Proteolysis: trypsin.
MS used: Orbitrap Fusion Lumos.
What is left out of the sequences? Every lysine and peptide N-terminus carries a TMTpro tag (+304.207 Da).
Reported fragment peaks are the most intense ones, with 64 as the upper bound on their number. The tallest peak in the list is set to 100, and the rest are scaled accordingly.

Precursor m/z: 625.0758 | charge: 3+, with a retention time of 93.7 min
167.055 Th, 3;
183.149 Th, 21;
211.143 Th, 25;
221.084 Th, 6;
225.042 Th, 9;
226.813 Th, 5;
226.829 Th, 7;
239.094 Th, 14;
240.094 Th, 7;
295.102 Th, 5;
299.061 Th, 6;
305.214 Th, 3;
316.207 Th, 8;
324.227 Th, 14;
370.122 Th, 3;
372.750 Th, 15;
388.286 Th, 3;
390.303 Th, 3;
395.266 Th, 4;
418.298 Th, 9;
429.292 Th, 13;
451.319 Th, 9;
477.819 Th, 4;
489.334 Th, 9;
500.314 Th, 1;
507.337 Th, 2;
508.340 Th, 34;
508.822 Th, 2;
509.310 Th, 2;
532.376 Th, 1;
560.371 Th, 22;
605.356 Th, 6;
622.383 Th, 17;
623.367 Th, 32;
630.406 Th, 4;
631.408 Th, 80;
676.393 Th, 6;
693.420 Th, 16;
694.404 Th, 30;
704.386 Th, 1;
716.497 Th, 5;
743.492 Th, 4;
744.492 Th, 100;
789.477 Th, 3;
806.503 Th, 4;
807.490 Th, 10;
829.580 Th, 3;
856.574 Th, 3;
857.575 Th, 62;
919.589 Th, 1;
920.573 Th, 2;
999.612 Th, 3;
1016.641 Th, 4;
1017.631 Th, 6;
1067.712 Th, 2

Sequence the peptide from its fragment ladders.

For precursor m/z 625.0758 and charge 3+: neutral mass 1872.206 Da.

y series, read from the C-terminus, beginning at water plus a proton (19.018):
y1 451.319: +432.301 = K(+304.21)
y2 508.340: +57.021 = G
y3 622.383: +114.043 = N
y4 693.420: +71.037 = A
y5 806.503: +113.083 = L/I
y6 919.589: +113.086 = L/I
y7 1016.641: +97.052 = P
Going from the last y ion to the whole peptide (MH+): 856.57 = a stretch of undetermined residues

The b series goes from the N-terminus, and its starting value is a proton (1.007):
b1 418.298: +417.291 = L/I with the terminal +304.21
b2 489.334: +71.036 = A
b3 560.371: +71.037 = A
b4 631.408: +71.037 = A
b5 744.492: +113.084 = L/I
b6 857.575: +113.083 = L/I
b8 1067.712: +210.137 = maybe L/I + P; order not shown

The matching sequence is LAAALLPLLANGK, which has a calculated mass of 1872.206 Da. The masses do not tell L from I, so that choice is not read from the ladders.

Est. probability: 0.99
Interpreted peaks: internal-LP-28 at 183.149, internal-LP at 211.143, whole tag at 305.214, internal-LLP at 324.227, a1 at 390.303, internal-ALLP at 395.266, b1 at 418.298, y1 at 451.319, b2 at 489.334, y7-17(2+) at 500.314, y2 at 508.340, y7(2+) at 508.822, internal-PLLAN at 509.310, a3 at 532.376, b3 at 560.371, y3-17 at 605.356, y3 at 622.383, b4 at 631.408, y4-17 at 676.393, y4 at 693.420, a5 at 716.497, b5 at 744.492, y5-17 at 789.477, y5 at 806.503, a6 at 829.580, b6 at 857.575, y6 at 919.589, y7-17 at 999.612, y7 at 1016.641, b8 at 1067.712